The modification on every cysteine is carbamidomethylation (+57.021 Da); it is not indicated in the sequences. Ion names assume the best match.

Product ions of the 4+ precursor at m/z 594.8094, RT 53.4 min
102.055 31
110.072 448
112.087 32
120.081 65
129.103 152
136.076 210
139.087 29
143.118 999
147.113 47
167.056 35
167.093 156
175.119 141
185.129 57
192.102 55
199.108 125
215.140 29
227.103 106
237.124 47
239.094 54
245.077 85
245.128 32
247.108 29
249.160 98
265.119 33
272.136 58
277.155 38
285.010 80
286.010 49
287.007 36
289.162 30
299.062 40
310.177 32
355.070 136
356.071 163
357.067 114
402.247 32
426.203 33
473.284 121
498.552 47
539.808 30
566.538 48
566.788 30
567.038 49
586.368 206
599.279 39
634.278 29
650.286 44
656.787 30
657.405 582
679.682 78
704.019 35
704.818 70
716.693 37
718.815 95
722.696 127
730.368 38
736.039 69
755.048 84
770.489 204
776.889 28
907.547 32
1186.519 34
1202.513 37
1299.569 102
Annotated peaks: no assignments
Leading candidate: unknown
Measured neutral mass: 2375.208 Da

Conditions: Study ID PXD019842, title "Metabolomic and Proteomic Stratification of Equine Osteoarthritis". The biological material was derived from Equus caballus. Sample conditions: material: synovial fluid; extract: ProteoMiner depleted. Digestion enzyme: trypsin. MS instrument: Q Exactive.